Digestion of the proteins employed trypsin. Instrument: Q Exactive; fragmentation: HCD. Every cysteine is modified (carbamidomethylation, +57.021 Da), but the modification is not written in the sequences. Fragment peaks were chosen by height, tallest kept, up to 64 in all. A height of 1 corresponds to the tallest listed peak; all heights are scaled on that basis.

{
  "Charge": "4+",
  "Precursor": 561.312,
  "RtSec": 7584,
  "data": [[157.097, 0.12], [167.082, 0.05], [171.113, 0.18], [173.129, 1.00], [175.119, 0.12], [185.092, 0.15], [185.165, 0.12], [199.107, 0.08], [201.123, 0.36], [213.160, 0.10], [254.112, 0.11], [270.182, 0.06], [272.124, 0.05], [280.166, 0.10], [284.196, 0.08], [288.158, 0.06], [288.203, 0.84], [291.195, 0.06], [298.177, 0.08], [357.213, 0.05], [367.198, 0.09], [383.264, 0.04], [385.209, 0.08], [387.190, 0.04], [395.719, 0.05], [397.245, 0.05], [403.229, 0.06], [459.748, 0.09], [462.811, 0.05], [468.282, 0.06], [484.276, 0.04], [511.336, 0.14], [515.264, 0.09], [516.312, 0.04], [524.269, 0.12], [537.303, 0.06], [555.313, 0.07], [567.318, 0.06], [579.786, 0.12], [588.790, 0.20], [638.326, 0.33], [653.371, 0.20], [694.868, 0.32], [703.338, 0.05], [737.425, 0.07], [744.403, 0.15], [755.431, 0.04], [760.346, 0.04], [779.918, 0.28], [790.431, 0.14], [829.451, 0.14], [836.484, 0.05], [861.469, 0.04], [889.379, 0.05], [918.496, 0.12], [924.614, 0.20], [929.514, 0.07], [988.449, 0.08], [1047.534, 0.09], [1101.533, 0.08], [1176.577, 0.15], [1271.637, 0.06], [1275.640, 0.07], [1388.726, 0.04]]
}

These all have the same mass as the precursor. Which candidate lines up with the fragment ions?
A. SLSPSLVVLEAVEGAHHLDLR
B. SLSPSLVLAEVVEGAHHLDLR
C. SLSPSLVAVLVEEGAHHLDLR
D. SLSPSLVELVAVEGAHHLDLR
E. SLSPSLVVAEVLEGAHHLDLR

Answer: C, SLSPSLVAVLVEEGAHHLDLR. Counting the matched b and y ions gives 18 for A, 18 for B, 26 for C, 18 for D and 20 for E.

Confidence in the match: secure, 99%
Identified fragments:
y1	175.119
y2	288.203
y3	403.229
y4	516.312
y5	653.371
y6	790.431
y6^2+	395.719
y7	861.469
y8	918.496
y8^2+	459.748
y9	1047.534
y9^2+	524.269
y10	1176.577
y10^2+	588.790
y11	1275.640
y11^2+	638.326
y12	1388.726
y12^2+	694.868
y13^2+	744.403
y14^2+	779.918
y15^2+	829.451
y17^2+	929.514
b2	201.123
b3	288.158
b4	385.209
b8	755.431
y9-H2O^2+	515.264
y10-H2O^2+	579.786
b4-H2O	367.198
b6-H2O	567.318
b8-H2O	737.425
b9-H2O	836.484
a2	173.129
a4	357.213
int(SP-CO)	157.097
int(SP-H2O)	167.082
int(VA)	171.113
int(SP)	185.092
int(LV-CO)	185.165
int(LV)	213.160
int(SPS-H2O)	254.112
int(VAV)	270.182
int(SPS)	272.124
int(LSP-H2O)	280.166
int(LVA)	284.196
int(LSP)	298.177
int(LVAV)	383.264
int(PSLV)	397.245
int(PSLVA)	468.282